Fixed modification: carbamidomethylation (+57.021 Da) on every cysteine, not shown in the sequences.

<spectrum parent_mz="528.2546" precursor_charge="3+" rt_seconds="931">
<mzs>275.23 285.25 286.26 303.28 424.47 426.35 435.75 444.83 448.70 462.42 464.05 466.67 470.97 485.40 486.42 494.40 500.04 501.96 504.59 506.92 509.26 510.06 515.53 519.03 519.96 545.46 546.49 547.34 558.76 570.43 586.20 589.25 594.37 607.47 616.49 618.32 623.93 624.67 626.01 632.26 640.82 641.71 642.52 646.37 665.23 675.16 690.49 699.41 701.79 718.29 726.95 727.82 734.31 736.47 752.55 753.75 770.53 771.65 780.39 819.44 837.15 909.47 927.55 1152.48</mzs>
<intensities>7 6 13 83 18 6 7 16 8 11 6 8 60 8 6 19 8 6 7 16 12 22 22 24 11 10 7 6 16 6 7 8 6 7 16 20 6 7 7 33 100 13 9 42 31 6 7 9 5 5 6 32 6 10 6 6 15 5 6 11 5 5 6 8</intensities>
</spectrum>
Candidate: KYWEETKAEDQR
Conf.: almost certain
Chemical formula: C69H103N19O24; Calculated monoisotopic mass: 1581.7423 Da; Share of listed intensity explained: 45%; Cleavages seen: 7 of 11; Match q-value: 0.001; Observed mass: 1581.742 Da; Order taken from the database: W3-E4, T6-K7, E9-D10, Q11-R12
Fragment ions:
275.23	b2-NH3
285.25	y2-H2O
286.26	y2-NH3
303.28	y2
424.47	y7++
519.03	b8++
589.25	b4-H2O
607.47	b4
618.32	y5
632.26	b10-H2O++ or b10-NH3++
640.82	b10++
646.37	y10++
718.29	b5-H2O
727.82	y11++
736.47	b5
819.44	b6-H2O

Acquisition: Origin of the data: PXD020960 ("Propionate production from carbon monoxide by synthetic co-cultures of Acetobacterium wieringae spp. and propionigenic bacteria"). The study covers Acetobacterium wieringae and Anaerotignum neopropionicum DSM 3847. Recorded for this sample: strain: Acetobacterium wieringae strain JM + Anaerotignum neopropionicum DSM 3847; material: cell pellet; treatment: carbon monoxide with 20 mM acetate; medium: basal medium with 1 mM formate, 0.1 g/L yeast extract, 20 mM acetate, CO/N2/CO2 (50:30:20) headspace; time: day 15; extract: SDS lysate, in-gel trypsin digest; fraction: gel slice 1. Digestion enzyme: trypsin. MS/MS on LTQ Orbitrap, fragmentation by CID. Expect fragment mass errors of up to 0.5 m/z.